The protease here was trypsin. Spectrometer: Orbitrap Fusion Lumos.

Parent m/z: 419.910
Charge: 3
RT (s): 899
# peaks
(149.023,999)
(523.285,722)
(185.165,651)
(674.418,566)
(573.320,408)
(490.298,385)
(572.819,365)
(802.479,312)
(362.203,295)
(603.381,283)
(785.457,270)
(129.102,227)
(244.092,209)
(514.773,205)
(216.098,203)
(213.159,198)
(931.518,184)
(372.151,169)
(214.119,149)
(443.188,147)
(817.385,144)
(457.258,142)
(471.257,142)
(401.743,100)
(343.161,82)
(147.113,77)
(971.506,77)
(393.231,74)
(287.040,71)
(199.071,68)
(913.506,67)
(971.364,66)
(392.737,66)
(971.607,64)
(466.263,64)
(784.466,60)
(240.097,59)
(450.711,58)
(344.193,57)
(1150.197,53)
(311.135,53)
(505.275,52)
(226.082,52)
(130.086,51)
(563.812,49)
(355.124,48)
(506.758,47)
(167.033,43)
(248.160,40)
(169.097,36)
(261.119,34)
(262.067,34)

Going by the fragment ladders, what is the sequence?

The precursor at m/z 419.910, charge 3+, has a neutral mass of 1256.708 Da.

For the y series, read from the C-terminus and start from water plus a proton (19.018):
y1 147.113: +128.095 = K
y2 248.160: +101.047 = T
y3 362.203: +114.043 = N
y4 490.298: +128.095 = K
y5 603.381: +113.083 = L/I
y6 674.418: +71.037 = A
y7 802.479: +128.061 = Q
y8 931.518: +129.039 = E
From the final y ion to the full peptide (MH+): 326.20 = residues not identified by this step

Result: [326.20 Da]EQALKNTK, incomplete where a mass is shown. Leu and Ile weigh the same, so both are written L.

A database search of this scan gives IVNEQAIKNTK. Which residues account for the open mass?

IVN accounts for the 326.20 gap (calc. 326.195).
Total: 1256.709 Da calculated, 1256.708 Da from the precursor.

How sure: near certain, 99%
Assigned peaks:
- y1-H2O, 129.102
- y1-NH3, 130.086
- y1, 147.113
- a2, 185.165
- b2, 213.159
- int(VN), 214.119
- int(NT), 216.098
- int(NE-H2O), 226.082
- int(NE), 244.092
- y2, 248.160
- int(VNE), 343.161
- y3-H2O, 344.193
- y3, 362.203
- int(NEQ), 372.151
- y7-H2O++, 392.737
- y7-NH3++, 393.231
- y7++, 401.743
- int(NEQA), 443.188
- y8-H2O++, 457.258
- y8++, 466.263
- y4, 490.298
- y9-NH3++, 514.773
- y9++, 523.285
- y10-H2O++, 563.812
- y10++, 572.819
- y10++ M+1, 573.320
- y5, 603.381
- y6, 674.418
- y7-H2O, 784.466
- y7-NH3, 785.457
- y7, 802.479
- y8-H2O, 913.506
- y8, 931.518